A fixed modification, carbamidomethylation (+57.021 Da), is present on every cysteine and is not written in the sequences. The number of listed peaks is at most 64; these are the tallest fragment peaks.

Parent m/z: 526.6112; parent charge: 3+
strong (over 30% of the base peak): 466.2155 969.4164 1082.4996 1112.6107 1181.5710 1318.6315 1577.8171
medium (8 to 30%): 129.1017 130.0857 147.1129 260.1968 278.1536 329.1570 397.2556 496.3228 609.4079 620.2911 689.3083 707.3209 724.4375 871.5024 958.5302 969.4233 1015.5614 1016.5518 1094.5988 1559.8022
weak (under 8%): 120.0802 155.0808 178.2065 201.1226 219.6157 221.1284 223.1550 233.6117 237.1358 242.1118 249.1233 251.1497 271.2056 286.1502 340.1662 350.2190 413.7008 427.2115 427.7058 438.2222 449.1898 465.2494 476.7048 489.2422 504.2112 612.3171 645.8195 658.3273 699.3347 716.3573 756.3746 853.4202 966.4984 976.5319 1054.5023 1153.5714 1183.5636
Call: [+43.0058]-ERHPGSFDIVHIK, probability 0.90
PTMs: carbamylation on the N-terminus
Theoretical neutral mass: 1576.8110 Da
Error: +0.5 ppm
Backbone bonds with an ion: 11 of 12
Residues whose order the peaks leave open: E1-R2
Identified fragments: 147.1129 y1 +K, 260.1968 y2 +I, 397.2556 y3 +H, 496.3228 y4 +V, 609.4079 y5 +I, 724.4375 y6 +D, 871.5024 y7 +F, 958.5302 y8 +S, 1015.5614 y9 +G, 1112.6107 y10 +P, 329.1570 b2 +[+43.0058]-ER, 466.2155 b3 +H, 233.6117 b3(2+), 620.2911 b5 +PG, 707.3209 b6 +S, 969.4164 b8 +FD, 1082.4996 b9 +I, 1181.5710 b10 +V, 1318.6315 b11 +H, 716.3573 b12(2+) +I, 129.1017 y1-H2O, 130.0857 y1-NH3, 1094.5988 y10-H2O, 449.1898 b3-NH3, 689.3083 b6-H2O, 438.2222 a3, 1054.5023 a9, 1153.5714 a10, 1577.8171 prec, 155.0808 internal PG, 223.1550 internal HI-CO, 237.1358 internal VH, 242.1118 internal PGS, 251.1497 internal HI, 350.2190 internal IVH, 504.2112 internal PGSFD, 120.0802 immonium F

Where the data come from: Species listed for the study: Spodoptera frugiperda and Trichoplusia ni. Sample conditions: strain: High Five; material: cells; extract: tryptic peptides, high pH reversed-phase prefractionated; method: MaxQuant Andromeda peak list, HCD FTMS. The protease used was trypsin. Where isotope peaks gave a fragment's charge, it was converted to its singly charged m/z.